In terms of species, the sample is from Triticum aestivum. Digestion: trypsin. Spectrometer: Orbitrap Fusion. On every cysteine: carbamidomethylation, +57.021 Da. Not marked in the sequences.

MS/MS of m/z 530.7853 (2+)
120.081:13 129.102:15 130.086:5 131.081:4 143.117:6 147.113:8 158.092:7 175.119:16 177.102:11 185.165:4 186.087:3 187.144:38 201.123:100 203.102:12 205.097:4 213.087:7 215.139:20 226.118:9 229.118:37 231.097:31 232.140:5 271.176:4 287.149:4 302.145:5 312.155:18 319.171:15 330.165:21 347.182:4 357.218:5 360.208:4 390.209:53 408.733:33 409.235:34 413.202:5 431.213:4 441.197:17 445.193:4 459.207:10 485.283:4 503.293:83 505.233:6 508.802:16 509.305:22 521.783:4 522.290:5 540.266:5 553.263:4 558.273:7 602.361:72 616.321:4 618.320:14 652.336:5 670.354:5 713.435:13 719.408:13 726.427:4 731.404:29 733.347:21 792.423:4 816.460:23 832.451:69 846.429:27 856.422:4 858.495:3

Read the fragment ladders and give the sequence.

The precursor at m/z 530.7853 with charge 2+ has a neutral mass of 1059.556 Da.

y-ion ladder, read starting at the C-terminus, from H2O plus a proton (19.018):
y1 175.119: +156.101 = R
y2 232.140: +57.021 = G
y3 319.171: +87.031 = S
y4 390.209: +71.038 = A
y5 503.293: +113.084 = L/I
y6 602.361: +99.068 = V
y7 731.404: +129.043 = E
y8 832.451: +101.047 = T
Interval from the last y ion to the full peptide (MH+): 228.11 = a mass that would fit D + L/I, or E + V, or M + P

Beginning at a proton (1.007), read the b ions from the N-terminus:
b2 229.118: +228.111 = a mass that would fit D + L/I, or E + V, or M + P
b3 330.165: +101.047 = T
b4 459.207: +129.042 = E
b5 558.273: +99.066 = V

What the steps support is (228.111 Da)TEVLASGR; they leave the rest open. Each L may be isoleucine.

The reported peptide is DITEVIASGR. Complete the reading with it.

228.111 = DI (calculated 228.111)
Whole peptide: calculated 1059.556 Da, measured 1059.556.

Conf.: 0.99
Peak assignments: 175.119 -> y1+; 232.140 -> y2+; 319.171 -> y3+; 390.209 -> y4+; 503.293 -> y5+; 602.361 -> y6+; 731.404 -> y7+; 832.451 -> y8+; 229.118 -> b2+; 330.165 -> b3+; 459.207 -> b4+; 558.273 -> b5+; 158.092 -> y1-NH3+; 302.145 -> y3-NH3+; 485.283 -> y5-H2O+; 312.155 -> b3-H2O+; 441.197 -> b4-H2O+; 540.266 -> b5-H2O+; 201.123 -> a2+; 431.213 -> a4+; 521.783 -> prec-H2O++; 187.144 -> internal IT-CO; 203.102 -> internal TE-CO; 213.087 -> internal TE-H2O; 215.139 -> internal IT; 231.097 -> internal TE; 522.290 -> prec-H2O++ isotope